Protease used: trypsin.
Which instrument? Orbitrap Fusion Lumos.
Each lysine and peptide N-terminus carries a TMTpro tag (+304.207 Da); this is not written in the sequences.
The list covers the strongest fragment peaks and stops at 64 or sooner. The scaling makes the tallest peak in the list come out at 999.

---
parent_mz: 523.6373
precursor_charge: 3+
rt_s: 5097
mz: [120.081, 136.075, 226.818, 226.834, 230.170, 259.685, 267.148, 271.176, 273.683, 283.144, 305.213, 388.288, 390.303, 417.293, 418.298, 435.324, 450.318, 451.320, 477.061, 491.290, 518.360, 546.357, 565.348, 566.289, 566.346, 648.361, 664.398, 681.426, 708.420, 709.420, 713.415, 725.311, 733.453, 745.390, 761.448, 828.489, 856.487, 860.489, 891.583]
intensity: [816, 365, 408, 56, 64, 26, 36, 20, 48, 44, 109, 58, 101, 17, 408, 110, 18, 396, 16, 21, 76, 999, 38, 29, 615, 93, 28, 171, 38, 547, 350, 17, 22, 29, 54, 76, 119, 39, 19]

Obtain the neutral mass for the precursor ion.
That works out to 1567.890 Da: (m/z − 1.00728) × 3.

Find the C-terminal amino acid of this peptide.
The residue is lysine (K).

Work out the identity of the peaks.
imm F 120.081, imm Y 136.075, whole tag 305.213, a1 390.303, b1 418.298, y1 451.320, a2 518.360, b2 546.357, y2 566.346, a3 681.426, b3 709.420, y3 713.415, a4 828.489, b4 856.487, y4 860.489

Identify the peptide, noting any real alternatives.
1) LQYFFDK - 99%

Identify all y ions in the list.
y1, y2, y3 and y4.

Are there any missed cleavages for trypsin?
None were missed.

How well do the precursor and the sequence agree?
Referenced to the computed m/z of 523.6371, the error is +0.3 ppm.

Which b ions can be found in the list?
b1, b2, b3 and b4.